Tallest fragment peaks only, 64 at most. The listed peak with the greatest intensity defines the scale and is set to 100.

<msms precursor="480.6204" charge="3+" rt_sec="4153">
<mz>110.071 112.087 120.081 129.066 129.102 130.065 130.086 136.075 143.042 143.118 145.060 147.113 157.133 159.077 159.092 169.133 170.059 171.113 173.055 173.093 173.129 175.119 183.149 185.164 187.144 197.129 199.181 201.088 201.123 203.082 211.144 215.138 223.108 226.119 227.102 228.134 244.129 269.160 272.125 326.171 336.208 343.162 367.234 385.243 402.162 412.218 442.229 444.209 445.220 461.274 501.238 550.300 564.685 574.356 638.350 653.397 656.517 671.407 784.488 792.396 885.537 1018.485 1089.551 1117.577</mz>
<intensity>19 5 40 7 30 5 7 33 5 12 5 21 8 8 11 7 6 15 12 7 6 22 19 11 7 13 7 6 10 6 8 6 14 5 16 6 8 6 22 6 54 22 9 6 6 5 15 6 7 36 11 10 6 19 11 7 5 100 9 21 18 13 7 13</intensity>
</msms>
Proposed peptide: DGVAVITLPLGGSIK (99%)
Bonds covered: 10 of 14; Measured neutral mass: 1438.839 Da
What each peak is: 671.407 -> y7; 336.208 -> y7^2+; 461.274 -> y5; 129.102 -> y1-H2O; 272.125 -> b3; 343.162 -> b4; 147.113 -> y1; 574.356 -> y6; 183.149 -> internal LP-CO; 885.537 -> y9; 442.229 -> b5; 171.113 -> internal VA; 197.129 -> internal IT-H2O; 143.118 -> internal VA-CO; 173.055 -> b2; 638.350 -> b7-H2O; 201.123 -> internal SI; 784.488 -> y8; 244.129 -> a3; 211.144 -> internal LP; 187.144 -> internal IT-CO; 130.086 -> y1-NH3; 653.397 -> y7-H2O; 215.138 -> internal IT; 385.243 -> internal AVIT; 173.129 -> internal SI-CO; 228.134 -> internal GVA; 412.218 -> internal PLGGS; 145.060 -> a2

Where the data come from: Organisms in this study: Homo sapiens and Mus musculus. Digestion of the proteins employed trypsin. The peptide ions were fragmented by HCD.